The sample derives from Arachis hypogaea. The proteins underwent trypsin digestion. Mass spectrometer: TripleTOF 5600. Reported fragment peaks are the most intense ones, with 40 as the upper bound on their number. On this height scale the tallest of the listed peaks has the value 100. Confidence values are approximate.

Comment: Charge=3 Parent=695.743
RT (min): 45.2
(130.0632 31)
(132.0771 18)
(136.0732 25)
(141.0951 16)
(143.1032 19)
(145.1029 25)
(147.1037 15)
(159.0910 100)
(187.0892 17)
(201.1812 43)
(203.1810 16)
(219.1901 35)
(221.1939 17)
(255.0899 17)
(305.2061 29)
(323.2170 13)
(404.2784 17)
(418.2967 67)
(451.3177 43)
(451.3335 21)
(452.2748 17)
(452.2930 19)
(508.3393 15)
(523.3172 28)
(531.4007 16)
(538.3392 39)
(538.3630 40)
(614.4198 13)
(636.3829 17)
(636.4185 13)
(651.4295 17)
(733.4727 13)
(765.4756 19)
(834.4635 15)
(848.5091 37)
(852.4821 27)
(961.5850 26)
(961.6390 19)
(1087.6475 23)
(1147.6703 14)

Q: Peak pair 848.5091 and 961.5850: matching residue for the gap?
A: Between the peaks lies a gap of 113.0759, matching leucine or isoleucine (L/I), for which the residue mass is 113.0841.

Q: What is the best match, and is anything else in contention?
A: [iTRAQ8plex]-ILTTN[Deamidated]LWSAELSK[iTRAQ8plex] (high, 95%)

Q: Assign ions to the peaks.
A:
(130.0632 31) ?
(132.0771 18) ?
(136.0732 25) ?
(141.0951 16) ?
(143.1032 19) ?
(145.1029 25) ?
(147.1037 15) ?
(159.0910 100) imm. W
(187.0892 17) ?
(201.1812 43) ?
(203.1810 16) ?
(219.1901 35) ?
(221.1939 17) ?
(255.0899 17) ?
(305.2061 29) ?
(323.2170 13) ?
(404.2784 17) ?
(418.2967 67) b1
(451.3177 43) y1
(451.3335 21) ?
(452.2748 17) ?
(452.2930 19) ?
(508.3393 15) ?
(523.3172 28) ?
(531.4007 16) ?
(538.3392 39) ?
(538.3630 40) ?
(614.4198 13) b3-H2O
(636.3829 17) ?
(636.4185 13) ?
(651.4295 17) y3
(733.4727 13) b4
(765.4756 19) ?
(834.4635 15) y12++
(848.5091 37) b5
(852.4821 27) ?
(961.5850 26) b6
(961.6390 19) ?
(1087.6475 23) ?
(1147.6703 14) b7

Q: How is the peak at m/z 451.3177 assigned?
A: What appears at m/z 451.3177 is y1, namely the last residue (K), charge 1+.

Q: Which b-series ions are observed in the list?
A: b1, b4, b5, b6 and b7.

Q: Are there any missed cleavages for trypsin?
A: None.

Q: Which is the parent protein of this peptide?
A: UDP-glucose 6-dehydrogenase (Ahy_A04g017558, A0A445DBF2), residues 214 to 226 (not unique: other genes encoding it, 3).